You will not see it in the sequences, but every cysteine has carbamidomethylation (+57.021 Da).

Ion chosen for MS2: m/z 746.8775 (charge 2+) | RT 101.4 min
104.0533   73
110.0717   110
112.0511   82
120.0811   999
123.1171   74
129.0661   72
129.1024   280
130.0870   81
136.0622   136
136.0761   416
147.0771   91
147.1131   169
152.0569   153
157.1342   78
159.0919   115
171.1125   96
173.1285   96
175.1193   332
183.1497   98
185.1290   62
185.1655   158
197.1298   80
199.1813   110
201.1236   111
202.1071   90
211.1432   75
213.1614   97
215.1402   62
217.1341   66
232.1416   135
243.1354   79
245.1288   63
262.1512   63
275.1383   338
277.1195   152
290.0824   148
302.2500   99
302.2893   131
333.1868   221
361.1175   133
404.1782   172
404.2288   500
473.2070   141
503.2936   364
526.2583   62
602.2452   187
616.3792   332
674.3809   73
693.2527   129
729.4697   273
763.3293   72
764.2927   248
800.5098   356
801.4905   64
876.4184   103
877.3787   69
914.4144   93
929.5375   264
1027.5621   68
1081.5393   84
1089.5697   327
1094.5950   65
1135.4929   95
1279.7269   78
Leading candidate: [Formyl]-VFECEALLVATGR
Chance of being right: 90%
Close rivals: none close
Mods: formylation on the N-terminus; Formula: C65H105N17O21S; Cleavages seen: 11 of 12; From protein: Mercuric reductase A (Esi_0098_0083, D7G9I3); Position in protein: 179-191; Protein's organism: Ectocarpus siliculosus; Precursor neutral mass: 1491.740 Da; Stretches of unproven order: V1-F2
Fragment matches: imm F = 120.08 | int. AL-CO = 157.13 | int. VA = 171.11 | y1 = 175.12 | int. AL = 185.13 | int. LV-CO = 185.17 | int. LV = 213.16 | y2 = 232.14 | b2 = 275.14 | int. FE = 277.12 | int. EC = 290.08 | y3 = 333.19 | int. CEA = 361.12 | b3 = 404.18 | y4 = 404.23 | y5 = 503.29 | y6 = 616.38 | b5 = 693.25 | y7 = 729.47 | b6 = 764.29 | y8 = 800.51 | b7 = 877.38 | y9 = 929.54 | y10 = 1089.57

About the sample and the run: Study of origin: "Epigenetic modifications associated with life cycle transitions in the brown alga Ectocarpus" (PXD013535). Sample from Ectocarpus siliculosus. Conditions of this sample: strain: Ec32; material: histones from isolated nuclei; extract: acid-extracted histones, SDS-PAGE gel band, protease digest. The digest was prepared with trypsin. Tandem mass spectra were obtained on Q Exactive HF-X by means of HCD fragmentation.